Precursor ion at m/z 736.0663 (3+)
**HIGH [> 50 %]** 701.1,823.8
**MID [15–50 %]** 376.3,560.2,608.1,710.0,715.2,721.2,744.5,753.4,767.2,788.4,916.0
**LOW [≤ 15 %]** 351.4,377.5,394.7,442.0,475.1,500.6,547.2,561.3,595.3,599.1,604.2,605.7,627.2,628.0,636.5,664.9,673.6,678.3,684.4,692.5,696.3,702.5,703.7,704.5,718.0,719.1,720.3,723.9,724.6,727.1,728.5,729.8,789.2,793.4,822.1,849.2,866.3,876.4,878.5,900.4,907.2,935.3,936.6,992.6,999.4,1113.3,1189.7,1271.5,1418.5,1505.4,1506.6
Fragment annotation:
- 376.3: y1 +K(+229.16)
- 475.1: y2 +V
- 351.4: y4²⁺ +PE
- 788.4: y5 +S
- 394.7: y5²⁺
- 935.3: y6 +F
- 992.6: y7 +G
- 547.2: y8²⁺ +T
- 900.4: b7
- 999.4: b8 +V
- 1113.3: b9 +N
- 608.1: b10²⁺ +T
- 1271.5: b11 +G
- 636.5: b11²⁺
- 710.0: b12²⁺ +F
- 866.3: b15²⁺ +SPE
- 916.0: b16²⁺ +V
- 627.2: b11-H2O²⁺
- 744.5: b13-H2O²⁺
- 604.2: y3 or y9²⁺
- 701.1: b12-H2O²⁺ or y4
- 377.5: y1 13C
Assignment: (+229.16)-NSGPVSEVNTGFSPEVK(+229.16) (0.99)
Mods: a TMT 6/10/11-plex tag on the N-terminus and a TMT 6/10/11-plex tag on K17
Theoretical neutral mass: 2205.1683 Da
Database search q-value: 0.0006
Species: Mus musculus
Measured neutral mass: 2205.177 Da
Order not fixed by the main ion series: N1-E7, P14-E15

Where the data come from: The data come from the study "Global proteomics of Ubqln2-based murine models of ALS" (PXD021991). Organisms in this study: Homo sapiens and Mus musculus. The digest was prepared with trypsin. Fragmentation was done with CID. Fragment tolerance: 0.5 m/z.